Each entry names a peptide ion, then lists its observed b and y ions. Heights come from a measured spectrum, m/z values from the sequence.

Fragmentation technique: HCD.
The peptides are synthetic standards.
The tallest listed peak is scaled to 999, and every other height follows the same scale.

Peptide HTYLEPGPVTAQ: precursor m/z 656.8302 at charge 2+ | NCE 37
147.08=999 <y1>
218.11=327 <y2>
239.11=492 <b2>
319.16=83 <y3>
371.18=9 <b6^2>
399.69=18 <b7^2>
402.18=222 <b3>
418.23=6 <y4>
448.22=85 <b8^2>
515.26=290 <b4>
548.28=23 <b10^2>
572.30=19 <y6>
644.30=819 <b5>
669.36=151 <y7>
741.36=22 <b6>
798.38=499 <b7>
895.43=14 <b8>
994.50=66 <b9>
1095.55=25 <b10>
1166.58=18 <b11>

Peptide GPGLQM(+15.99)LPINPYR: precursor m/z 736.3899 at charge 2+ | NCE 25
155.08=35 <b2>
175.12=69 <y1>
212.10=97 <b3>
325.19=141 <b4>
338.18=21 <y2>
380.21=15 <y6^2>
435.24=403 <y3>
453.25=110 <b5>
549.28=167 <y4>
574.30=73 <y9^2>
600.28=87 <b6>
630.84=22 <y10^2>
659.35=13 <y11^2>
662.36=30 <y5>
707.88=100 <y12^2>
713.37=311 <b7>
759.41=999 <y6>
810.42=9 <b8>
872.50=210 <y7>
923.50=54 <b9>
1019.53=255 <y8>
1037.54=79 <b10>
1147.59=213 <y9>
1260.68=10 <y10>
1297.66=18 <b12>
1317.70=45 <y11>

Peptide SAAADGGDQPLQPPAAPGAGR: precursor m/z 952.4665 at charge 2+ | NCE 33
159.08=25 <b2>
175.12=13 <y1>
230.11=63 <b3>
232.14=17 <y2>
301.15=57 <b4>
360.20=11 <y4>
416.18=18 <b5>
457.25=240 <y5>
528.29=60 <y6>
530.22=14 <b7>
599.33=17 <y7>
645.25=39 <b8>
696.38=59 <y8>
773.31=57 <b9>
793.43=999 <y9>
870.36=13 <b10>
921.49=64 <y10>
983.44=25 <b11>
1034.57=25 <y11>
1111.50=25 <b12>
1131.63=263 <y12>
1259.69=30 <y13>
1374.71=13 <y14>
1431.73=14 <y15>
1488.76=20 <y16>
1603.78=23 <y17>

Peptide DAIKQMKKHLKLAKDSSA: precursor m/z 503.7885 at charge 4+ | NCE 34
177.09=466 <y2>
187.07=819 <b2>
264.12=43 <y3>
278.66=20 <b5^2>
300.16=127 <b3>
346.18=89 <y7^2>
398.57=73 <b10^3>
410.23=276 <y8^2>
428.25=178 <b4>
441.26=692 <b11^3>
466.77=124 <y9^2>
472.27=137 <b8^2>
478.96=275 <b12^3>
486.28=238 <y13^3>
502.64=59 <b13^3>
507.24=318 <y5>
528.97=57 <y14^3>
535.30=257 <y10^2>
540.80=161 <b9^2>
545.34=130 <b14^3>
556.31=186 <b5>
571.67=999 <y15^3>
578.28=737 <y6>
583.68=126 <b15^3>
597.34=393 <b10^2>
599.35=188 <y11^2>
609.36=815 <y16^3>
612.69=180 <b16^3>
633.04=166 <y17^3>
641.70=97 <b17^3>
661.39=182 <b11^2>
663.40=110 <y12^2>
687.35=69 <b6>
691.36=597 <y7>
728.92=127 <y13^2>
792.95=159 <y14^2>
819.46=164 <y8>
857.00=59 <y15^2>
932.54=49 <y9>